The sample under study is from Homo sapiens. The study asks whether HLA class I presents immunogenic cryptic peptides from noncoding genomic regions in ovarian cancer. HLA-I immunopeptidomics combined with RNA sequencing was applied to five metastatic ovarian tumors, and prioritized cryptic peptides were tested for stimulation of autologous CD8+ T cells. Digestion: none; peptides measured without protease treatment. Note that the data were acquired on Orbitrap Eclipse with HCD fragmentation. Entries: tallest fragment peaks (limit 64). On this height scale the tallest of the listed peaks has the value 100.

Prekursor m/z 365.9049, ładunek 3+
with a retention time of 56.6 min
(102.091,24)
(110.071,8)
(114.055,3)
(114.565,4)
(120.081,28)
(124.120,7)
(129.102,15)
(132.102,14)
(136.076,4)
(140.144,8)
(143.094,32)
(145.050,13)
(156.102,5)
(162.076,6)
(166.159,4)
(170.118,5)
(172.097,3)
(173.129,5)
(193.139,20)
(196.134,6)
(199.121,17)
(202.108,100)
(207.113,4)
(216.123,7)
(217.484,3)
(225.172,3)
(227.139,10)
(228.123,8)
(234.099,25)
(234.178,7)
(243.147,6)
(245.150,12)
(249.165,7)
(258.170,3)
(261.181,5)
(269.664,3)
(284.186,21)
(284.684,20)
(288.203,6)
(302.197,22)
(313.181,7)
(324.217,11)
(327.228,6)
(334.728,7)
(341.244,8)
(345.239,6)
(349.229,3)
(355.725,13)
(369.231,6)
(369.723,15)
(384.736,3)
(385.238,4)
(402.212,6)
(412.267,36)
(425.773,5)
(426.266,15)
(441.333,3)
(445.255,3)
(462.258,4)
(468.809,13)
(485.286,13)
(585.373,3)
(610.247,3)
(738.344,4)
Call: RPQRSLLLL (highly likely)
Precursor error: +0.4 ppm | Matched intensity: 8% | Bonds covered: 5 of 8 | Protein: Cation-independent mannose-6-phosphate receptor (IGF2R, P11717) | Protein positions: 18-26 | Protein's organism: Homo sapiens | Measured neutral mass: 1094.693 Da | Order not fixed by the main ion series: R1-R4
Marked peaks:
  132.102 y1
  269.664 b4^2
  313.181 b5^2
  369.723 b6^2
  426.266 b7^2